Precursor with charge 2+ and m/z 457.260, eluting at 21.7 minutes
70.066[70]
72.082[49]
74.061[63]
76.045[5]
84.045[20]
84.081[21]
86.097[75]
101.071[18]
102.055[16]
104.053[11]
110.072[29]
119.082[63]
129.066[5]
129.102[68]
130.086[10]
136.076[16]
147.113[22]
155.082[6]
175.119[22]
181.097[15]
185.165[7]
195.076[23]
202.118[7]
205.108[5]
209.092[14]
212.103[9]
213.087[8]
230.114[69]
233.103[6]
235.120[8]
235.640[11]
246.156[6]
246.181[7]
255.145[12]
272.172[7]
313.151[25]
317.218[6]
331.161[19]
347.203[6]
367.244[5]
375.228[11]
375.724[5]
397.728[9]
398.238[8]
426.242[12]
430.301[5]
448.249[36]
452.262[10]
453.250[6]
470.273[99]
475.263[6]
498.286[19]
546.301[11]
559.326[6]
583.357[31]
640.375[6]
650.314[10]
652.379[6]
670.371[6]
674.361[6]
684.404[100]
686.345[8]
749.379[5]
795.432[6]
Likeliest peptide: TQTLPTPR, 99%
PTMs: none; Elemental formula: C39H68N12O13; Monoisotopic mass: 912.5029 Da; Bond coverage: 5 of 7; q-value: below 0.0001; Protein match: UDP-N-acetylenolpyruvoylglucosamine reductase (murB, A1BAL1); Protein's organism: Paracoccus denitrificans; Order not fixed by the main ion series: T1-Q2, P5-T6
Peaks accounted for:
70.07 → P immonium
74.06 → a1
84.05 → Q-NH3 immonium
86.10 → L/I immonium
101.07 → Q immonium
175.12 → y1
202.12 → a2
212.10 → b2-H2O
213.09 → b2-NH3
230.11 → b2
235.64 → y4 2+
255.15 → y2-NH3
272.17 → y2
313.15 → b3-H2O
331.16 → b3
397.73 → y7-H2O 2+
448.25 → prec-H2O 2+
452.26 → y4-H2O
453.25 → y4-NH3
470.27 → y4
583.36 → y5
684.40 → y6
795.43 → y7-NH3

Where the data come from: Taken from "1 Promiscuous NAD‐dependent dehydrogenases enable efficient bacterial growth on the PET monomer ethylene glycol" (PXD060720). organism=Paracoccus denitrificans SD1. Experimental condition: material: cells. Proteins were digested with trypsin. The fragmentation method was HCD, and the measurements were made on Orbitrap Exploris 480.